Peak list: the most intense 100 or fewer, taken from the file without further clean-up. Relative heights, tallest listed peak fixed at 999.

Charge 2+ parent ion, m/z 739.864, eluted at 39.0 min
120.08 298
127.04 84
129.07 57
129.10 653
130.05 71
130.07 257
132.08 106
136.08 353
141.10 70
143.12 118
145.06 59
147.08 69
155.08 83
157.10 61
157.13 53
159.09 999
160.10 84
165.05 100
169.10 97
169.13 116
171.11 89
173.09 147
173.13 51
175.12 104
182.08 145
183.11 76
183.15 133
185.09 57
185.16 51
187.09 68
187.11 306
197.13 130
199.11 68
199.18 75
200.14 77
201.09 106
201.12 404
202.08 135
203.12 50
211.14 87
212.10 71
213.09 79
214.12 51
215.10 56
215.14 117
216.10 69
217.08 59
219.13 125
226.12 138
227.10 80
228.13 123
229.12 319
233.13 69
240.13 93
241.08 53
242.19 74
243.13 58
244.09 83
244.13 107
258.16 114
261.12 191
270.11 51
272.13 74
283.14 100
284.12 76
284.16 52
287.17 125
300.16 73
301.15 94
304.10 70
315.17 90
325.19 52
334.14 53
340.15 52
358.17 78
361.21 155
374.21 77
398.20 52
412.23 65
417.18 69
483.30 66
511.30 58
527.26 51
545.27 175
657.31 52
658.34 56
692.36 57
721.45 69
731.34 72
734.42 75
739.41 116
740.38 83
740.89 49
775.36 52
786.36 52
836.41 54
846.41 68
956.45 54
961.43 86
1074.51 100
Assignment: VEATEKDGMLWVT
Confidence in the match: 0.75
Other contenders: none in contention
Precursor neutral mass: 1477.713 Da
Peak identities: 159.09 = imm(W), 160.10 = imm(W) 13C, 201.12 = a2, 219.13 = y2, 229.12 = b2, 300.16 = b3, 301.15 = internal KDG, 304.10 = internal DGM, 417.18 = internal DGML, 658.34 = b6, 731.34 = prec-17(2+), 961.43 = b9, 1074.51 = b10

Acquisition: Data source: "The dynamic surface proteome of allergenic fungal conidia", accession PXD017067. The enzyme used for digestion was trypsin. Analysis was carried out on Q Exactive.